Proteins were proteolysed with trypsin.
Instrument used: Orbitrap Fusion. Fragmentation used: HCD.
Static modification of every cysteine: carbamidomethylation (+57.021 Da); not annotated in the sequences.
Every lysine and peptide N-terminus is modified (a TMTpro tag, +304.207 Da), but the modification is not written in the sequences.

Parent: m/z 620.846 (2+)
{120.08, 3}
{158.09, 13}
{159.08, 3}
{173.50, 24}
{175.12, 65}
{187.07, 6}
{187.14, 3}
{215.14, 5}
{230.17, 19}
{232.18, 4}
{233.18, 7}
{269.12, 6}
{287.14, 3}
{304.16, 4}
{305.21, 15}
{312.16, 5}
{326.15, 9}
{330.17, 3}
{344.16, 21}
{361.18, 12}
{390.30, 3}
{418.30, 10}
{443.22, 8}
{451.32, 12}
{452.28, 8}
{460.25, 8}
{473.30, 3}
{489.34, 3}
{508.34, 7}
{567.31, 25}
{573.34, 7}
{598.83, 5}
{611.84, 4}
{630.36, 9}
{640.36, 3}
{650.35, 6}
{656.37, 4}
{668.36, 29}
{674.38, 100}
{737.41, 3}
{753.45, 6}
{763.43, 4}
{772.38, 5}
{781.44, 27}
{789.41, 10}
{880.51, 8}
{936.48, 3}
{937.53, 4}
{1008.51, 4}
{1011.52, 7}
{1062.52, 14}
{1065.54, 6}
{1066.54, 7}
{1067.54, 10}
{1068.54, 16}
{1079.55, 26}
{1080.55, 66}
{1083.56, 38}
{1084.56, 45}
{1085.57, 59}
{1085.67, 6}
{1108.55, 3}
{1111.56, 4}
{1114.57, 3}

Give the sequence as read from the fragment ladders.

For precursor m/z 620.846 and charge 2+: neutral mass 1239.677 Da.

Reading from the C-terminal end, the y series starts at water plus a proton (19.018):
y1 175.12: +156.10 = R
y2 304.16: +129.04 = E
y3 361.18: +57.02 = G
y4 460.25: +99.07 = V
y5 573.34: +113.09 = L/I
y6 674.38: +101.04 = T
y7 789.41: +115.03 = D
MH+ minus the last y ion: 451.27 = F with the terminal +304.21

From the N-terminus, the b series, with one proton (1.007) as its origin:
b1 452.28: +451.27 = F with the terminal +304.21
b2 567.31: +115.03 = D
b3 668.36: +101.05 = T
b4 781.44: +113.08 = L/I
b5 880.51: +99.07 = V
b6 937.53: +57.02 = G
(MH+ - H2O) less the final b ion: 285.14 = possibly E + R, or V + W (order not shown)

Match: FDTLVGER, calculated mass 1239.678 Da. The masses do not tell L from I, so that choice is not read from the ladders.

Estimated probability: 0.99
Peak identities:
y1 +R 175.12
y2 +E 304.16
y3 +G 361.18
y4 +V 460.25
y5 +L 573.34
y6 +T 674.38
y7 +D 789.41
b1 +F 452.28
b2 +D 567.31
b3 +T 668.36
b4 +L 781.44
b5 +V 880.51
b6 +G 937.53
y1-NH3 158.09
y2-NH3 287.14
y3-NH3 344.16
y4-NH3 443.22
y6-H2O 656.37
y7-NH3 772.38
b3-H2O 650.35
b4-H2O 763.43
a3 640.36
a4 753.45
prec-H2O++ 611.84
int(GE-CO) 159.08
int(GE) 187.07
int(TL-CO) 187.14
int(TL) 215.14
int(DTL-H2O) 312.16
int(DTL) 330.17
F immonium 120.08
tag ion 305.21